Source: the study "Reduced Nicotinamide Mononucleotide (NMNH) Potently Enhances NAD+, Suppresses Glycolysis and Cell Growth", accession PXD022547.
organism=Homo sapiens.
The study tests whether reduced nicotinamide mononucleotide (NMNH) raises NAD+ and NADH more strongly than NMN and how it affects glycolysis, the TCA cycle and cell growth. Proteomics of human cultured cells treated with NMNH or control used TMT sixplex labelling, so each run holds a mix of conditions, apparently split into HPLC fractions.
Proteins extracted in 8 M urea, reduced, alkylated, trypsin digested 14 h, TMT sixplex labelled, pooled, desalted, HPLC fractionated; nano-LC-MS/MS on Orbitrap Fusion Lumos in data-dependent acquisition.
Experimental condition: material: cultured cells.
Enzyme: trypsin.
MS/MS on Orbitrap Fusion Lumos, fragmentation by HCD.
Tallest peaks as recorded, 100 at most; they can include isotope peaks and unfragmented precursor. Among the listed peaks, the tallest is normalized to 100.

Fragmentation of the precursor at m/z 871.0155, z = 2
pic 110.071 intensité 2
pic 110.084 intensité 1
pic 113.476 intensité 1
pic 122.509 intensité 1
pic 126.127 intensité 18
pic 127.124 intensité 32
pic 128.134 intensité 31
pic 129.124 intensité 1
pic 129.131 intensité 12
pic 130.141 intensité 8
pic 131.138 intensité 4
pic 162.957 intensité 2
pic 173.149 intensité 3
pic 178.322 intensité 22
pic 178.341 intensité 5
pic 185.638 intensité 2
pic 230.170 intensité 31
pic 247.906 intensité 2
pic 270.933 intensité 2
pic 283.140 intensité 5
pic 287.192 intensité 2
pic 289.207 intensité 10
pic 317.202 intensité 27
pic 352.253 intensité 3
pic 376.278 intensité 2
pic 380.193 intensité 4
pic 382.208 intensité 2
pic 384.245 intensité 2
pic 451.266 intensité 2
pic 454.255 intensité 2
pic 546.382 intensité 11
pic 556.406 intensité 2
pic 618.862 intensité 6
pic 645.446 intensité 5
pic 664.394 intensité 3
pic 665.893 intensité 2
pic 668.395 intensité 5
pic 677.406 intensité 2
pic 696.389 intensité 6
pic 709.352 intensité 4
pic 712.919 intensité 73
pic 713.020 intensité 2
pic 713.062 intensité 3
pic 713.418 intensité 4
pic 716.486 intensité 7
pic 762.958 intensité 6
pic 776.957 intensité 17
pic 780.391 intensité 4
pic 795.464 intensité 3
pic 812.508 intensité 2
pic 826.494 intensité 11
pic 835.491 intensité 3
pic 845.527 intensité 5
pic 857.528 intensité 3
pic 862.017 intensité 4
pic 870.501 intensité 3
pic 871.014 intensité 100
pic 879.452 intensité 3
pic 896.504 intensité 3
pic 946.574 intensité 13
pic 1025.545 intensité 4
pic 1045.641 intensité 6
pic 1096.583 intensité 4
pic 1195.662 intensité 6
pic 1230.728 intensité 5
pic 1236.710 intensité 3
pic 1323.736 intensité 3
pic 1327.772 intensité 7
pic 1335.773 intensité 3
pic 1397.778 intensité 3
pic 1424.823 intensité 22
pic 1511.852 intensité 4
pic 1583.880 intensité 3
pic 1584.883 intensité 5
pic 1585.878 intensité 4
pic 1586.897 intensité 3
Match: (tmt)-SPPGQVTEAVK(tmt)VA
Match probability: 0.99
Also possible: none found
Elemental formula: C72[13C]8H135N17[15N]2O23
Theoretical neutral mass: 1740.0187 Da
Error: -1.3 ppm
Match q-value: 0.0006
Taxon: Homo sapiens
Observed mass: 1740.016 Da
Termini: one end was not made by the enzyme
Ion assignments:
* 871.014 = prec++
* 712.919 = y12++
* 127.124 = reporter
* 230.170 = cleaved tag
* 128.134 = reporter
* 317.202 = b1
* 1424.823 = y12
* 126.127 = reporter
* 776.957 = b11++
* 946.574 = y7
* 129.131 = reporter
* 546.382 = y3
* 826.494 = b12++
* 289.207 = a1
* 130.141 = reporter
* 716.486 = y5
* 1327.772 = y11
* 696.389 = b5
* 1195.662 = b10
* 1045.641 = y8
* 645.446 = y4
* 845.527 = y6
* 668.395 = a5
* 283.140 = internal PGQ
* 1230.728 = y10
* 713.418 = y12++ isotope
* 1025.545 = b8
* 862.017 = prec-H2O++
* 380.193 = internal PPGQ
* 1096.583 = b9
* 131.138 = reporter
* 664.394 = y11++
* 896.504 = b7
* 795.464 = b6
* 382.208 = internal PGQV
* 129.124 = reporter